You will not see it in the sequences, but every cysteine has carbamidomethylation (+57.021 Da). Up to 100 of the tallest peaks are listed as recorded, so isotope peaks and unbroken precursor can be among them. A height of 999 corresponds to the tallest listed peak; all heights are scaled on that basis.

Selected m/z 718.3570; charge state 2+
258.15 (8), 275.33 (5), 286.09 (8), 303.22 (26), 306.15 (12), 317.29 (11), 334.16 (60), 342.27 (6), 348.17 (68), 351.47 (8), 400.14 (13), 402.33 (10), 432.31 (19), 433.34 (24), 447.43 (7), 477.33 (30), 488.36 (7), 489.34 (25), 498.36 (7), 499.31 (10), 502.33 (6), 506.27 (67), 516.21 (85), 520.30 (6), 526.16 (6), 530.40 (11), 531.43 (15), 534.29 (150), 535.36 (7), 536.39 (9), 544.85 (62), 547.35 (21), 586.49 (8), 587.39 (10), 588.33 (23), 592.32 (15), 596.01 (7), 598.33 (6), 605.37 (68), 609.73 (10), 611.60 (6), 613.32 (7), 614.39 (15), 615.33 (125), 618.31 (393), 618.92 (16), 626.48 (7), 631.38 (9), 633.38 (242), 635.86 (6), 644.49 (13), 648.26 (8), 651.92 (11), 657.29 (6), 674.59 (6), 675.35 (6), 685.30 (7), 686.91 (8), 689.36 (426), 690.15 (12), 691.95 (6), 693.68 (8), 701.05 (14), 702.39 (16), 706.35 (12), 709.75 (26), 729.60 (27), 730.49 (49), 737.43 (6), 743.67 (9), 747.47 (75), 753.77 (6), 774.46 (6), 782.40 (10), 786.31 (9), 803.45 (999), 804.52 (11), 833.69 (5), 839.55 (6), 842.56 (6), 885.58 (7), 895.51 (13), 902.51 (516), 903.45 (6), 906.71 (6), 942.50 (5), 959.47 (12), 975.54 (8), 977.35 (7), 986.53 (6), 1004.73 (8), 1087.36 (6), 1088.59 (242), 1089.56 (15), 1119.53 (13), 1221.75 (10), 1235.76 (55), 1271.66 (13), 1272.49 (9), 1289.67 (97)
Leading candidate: SLFWVNPDCGLK
Confidence: 99%
PTMs: only the fixed ones | Calculated mass: 1434.6966 Da | Precursor mass error: +2.0 ppm | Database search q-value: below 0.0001 | Organism: Staphylococcus aureus | Stretches of unproven order: S1-L2, P7-D8, C9-L11
Peak assignments: 477.33: y4, 689.36: y6, 803.45: y7, 902.51: y8, 1088.59: y9, 544.85: y9++, 1235.76: y10, 618.31: y10++, 348.17: b3, 534.29: b4, 633.38: b5, 747.47: b6, 1289.67: b11, 516.21: b4-H2O, 615.33: b5-H2O, 730.49: b6-NH3, 506.27: a4, 605.37: a5, 535.36: b4 isotope, 804.52: y7 isotope, 903.45: y8 isotope, 1089.56: y9 isotope

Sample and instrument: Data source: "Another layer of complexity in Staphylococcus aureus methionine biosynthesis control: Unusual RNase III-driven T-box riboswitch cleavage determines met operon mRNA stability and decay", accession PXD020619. Taxonomy: Staphylococcus aureus subsp. aureus str. Newman. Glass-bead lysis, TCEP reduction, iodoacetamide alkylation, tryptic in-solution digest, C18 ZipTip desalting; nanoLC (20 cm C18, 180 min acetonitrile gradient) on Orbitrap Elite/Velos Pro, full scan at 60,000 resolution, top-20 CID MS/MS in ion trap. Digest: trypsin. The technique used to fragment the peptides was CID. Fragment m/z values are accurate only to about 0.5.